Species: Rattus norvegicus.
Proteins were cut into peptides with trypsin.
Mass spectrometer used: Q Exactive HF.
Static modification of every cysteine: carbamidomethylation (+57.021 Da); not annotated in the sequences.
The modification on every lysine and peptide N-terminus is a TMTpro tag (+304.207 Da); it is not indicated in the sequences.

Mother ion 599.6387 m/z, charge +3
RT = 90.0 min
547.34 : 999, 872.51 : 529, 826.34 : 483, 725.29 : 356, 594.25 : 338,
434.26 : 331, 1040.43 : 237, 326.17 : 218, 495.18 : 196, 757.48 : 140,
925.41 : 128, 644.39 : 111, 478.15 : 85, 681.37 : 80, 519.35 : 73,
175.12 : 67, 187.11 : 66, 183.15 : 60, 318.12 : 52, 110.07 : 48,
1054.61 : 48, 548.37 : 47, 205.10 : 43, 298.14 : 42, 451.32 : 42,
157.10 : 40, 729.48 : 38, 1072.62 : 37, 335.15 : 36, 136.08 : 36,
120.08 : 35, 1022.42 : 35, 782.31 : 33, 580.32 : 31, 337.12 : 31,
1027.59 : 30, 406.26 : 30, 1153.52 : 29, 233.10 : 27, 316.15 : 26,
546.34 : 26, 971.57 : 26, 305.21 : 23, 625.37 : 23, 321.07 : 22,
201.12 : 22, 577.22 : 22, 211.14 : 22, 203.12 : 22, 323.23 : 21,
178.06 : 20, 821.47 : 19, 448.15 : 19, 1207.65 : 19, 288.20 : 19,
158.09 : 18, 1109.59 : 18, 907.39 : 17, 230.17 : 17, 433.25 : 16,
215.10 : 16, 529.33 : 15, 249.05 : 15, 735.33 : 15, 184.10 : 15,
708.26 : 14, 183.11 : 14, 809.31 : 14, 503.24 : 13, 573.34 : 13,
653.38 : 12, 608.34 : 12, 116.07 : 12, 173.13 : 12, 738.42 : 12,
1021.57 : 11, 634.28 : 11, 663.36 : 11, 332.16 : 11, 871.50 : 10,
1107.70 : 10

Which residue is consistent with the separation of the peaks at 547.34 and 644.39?
That is a gap of 97.05, so it matches proline (P) (residue mass 97.05).

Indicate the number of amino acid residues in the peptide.
Residues: 12.

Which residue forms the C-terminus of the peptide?
Residue: arginine (R).

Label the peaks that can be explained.
  547.34 b2
  872.51 b5
  826.34 y6
  725.29 y5
  594.25 y4
  434.26 b1
  1040.43 y8
  326.17 internal-PID
  495.18 y3
  757.48 b4
  925.41 y7
  644.39 b3
  478.15 y3-NH3
  519.35 a2
  175.12 y1
  187.11 internal-DV-CO
  183.15 internal-LP-CO
  318.12 y2-NH3
  1054.61 b7-H2O
  205.10 internal-TM-CO
  298.14 internal-DVT-H2O
  729.48 a4
  1072.62 b7
  335.15 y2
  1022.42 y8-H2O
  406.26 a1
  1153.52 y9
  233.10 internal-TM
  316.15 internal-DVT
  971.57 b6
  305.21 tag ion
  321.07 internal-CC
  201.12 internal-VT
  577.22 y4-NH3
  211.14 internal-LP
  158.09 y1-NH3
  907.39 y7-H2O
  215.10 internal-DV
  529.33 b2-H2O
  708.26 y5-NH3
  183.11 internal-VT-H2O
  809.31 y6-NH3
  173.13 internal-VT-CO
  332.16 internal-VTM

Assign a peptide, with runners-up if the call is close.
1. ELPIDVTMVCCR - 0.99

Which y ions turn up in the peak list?
y1, y2, y3, y4, y5, y6, y7, y8 and y9.

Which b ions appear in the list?
b1, b2, b3, b4, b5, b6 and b7.

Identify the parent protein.
Multiple PDZ domain protein (Mpdz, O55164), residues 613 to 624.